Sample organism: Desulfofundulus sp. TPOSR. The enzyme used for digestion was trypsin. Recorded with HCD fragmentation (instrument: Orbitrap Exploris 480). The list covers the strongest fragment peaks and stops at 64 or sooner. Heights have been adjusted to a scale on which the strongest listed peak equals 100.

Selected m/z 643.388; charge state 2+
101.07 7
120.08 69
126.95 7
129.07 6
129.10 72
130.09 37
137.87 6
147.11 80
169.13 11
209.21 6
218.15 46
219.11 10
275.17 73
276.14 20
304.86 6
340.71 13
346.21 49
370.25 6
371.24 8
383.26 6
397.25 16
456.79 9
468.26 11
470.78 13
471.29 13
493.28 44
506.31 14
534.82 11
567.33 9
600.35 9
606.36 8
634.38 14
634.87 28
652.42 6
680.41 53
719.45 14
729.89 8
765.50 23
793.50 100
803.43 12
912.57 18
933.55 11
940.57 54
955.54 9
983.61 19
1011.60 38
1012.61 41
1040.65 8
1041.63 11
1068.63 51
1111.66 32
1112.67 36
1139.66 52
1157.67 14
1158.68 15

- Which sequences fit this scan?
  PVRDVLIFAGAK
Probability: 0.99

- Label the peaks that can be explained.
  147.11 is y1, 218.15 is y2, 275.17 is y3, 346.21 is y4, 493.28 is y5, 606.36 is y6, 719.45 is y7, 933.55 is y9, 468.26 is b4, 567.33 is b5, 680.41 is b6, 340.71 is b6^2+, 793.50 is b7, 397.25 is b7^2+, 940.57 is b8, 470.78 is b8^2+, 1011.60 is b9, 506.31 is b9^2+, 1068.63 is b10, 534.82 is b10^2+, 1139.66 is b11, 129.10 is y1-H2O, 130.09 is y1-NH3, 169.13 is a2, 652.42 is a6, 765.50 is a7, 912.57 is a8, 983.61 is a9, 1111.66 is a11, 634.38 is precursor-H2O^2+, 634.87 is precursor-NH3^2+, 101.07 is internal AG-CO, 129.07 is internal AG, 219.11 is internal FA, 276.14 is internal FAG, 120.08 is imm. F, 1012.61 is b9 M+1, 1112.67 is a11 M+1

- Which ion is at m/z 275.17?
  m/z 275.17, ion y3, the last 3 residues (GAK), charge 1+.

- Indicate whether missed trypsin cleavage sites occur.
  The chain stayed uncut after R3, which makes 1.